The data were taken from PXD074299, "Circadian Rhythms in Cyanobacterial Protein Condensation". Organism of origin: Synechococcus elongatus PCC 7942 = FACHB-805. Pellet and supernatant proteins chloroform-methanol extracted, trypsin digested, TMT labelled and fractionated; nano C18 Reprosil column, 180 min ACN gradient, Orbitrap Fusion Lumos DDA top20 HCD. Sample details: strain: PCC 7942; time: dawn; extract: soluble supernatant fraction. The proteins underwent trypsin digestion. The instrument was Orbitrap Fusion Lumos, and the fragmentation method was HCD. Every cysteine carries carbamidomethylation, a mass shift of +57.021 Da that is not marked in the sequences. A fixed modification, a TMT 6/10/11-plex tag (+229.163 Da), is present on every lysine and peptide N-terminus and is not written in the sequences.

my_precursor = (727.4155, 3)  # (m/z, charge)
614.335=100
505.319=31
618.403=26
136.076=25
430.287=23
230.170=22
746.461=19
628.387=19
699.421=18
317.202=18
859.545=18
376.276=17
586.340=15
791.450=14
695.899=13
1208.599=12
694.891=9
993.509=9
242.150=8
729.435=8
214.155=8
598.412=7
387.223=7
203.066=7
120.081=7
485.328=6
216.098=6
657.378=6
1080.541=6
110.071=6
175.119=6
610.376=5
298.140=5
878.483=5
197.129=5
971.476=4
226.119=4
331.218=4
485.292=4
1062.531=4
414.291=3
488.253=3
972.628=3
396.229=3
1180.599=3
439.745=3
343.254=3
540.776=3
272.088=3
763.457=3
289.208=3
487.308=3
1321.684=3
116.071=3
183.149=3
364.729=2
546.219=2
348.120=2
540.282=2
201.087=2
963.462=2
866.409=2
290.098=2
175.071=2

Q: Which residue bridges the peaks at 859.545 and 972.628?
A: Subtraction gives 113.083, which matches the residue mass of leucine or isoleucine (L/I) (113.084).

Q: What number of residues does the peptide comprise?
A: Its length is 15 residues.

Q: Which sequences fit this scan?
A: TVPTYSDSQILQIEK
How sure: 0.99

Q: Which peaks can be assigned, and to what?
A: imm Y (136.076), int(SD-CO) (175.071), int(VP) (197.129), int(SD) (203.066), int(QI-CO) (214.155), int(SQ) (216.098), intact tag (230.170), int(QI) (242.150), int(SDS-H2O) (272.088), int(SDS) (290.098), b1 (331.218), y4-H2O^2+ (364.729), y1 (376.276), b2 (430.287), y2-H2O (487.308), y2 (505.319), b4-H2O (610.376), y3 (618.403), b4 (628.387), y4-NH3 (729.435), y4 (746.461), a5 (763.457), b5 (791.450), y5 (859.545), b6 (878.483), y6 (972.628), b7 (993.509), b8-H2O (1062.531), b8 (1080.541), a9 (1180.599), b9 (1208.599), b10 (1321.684)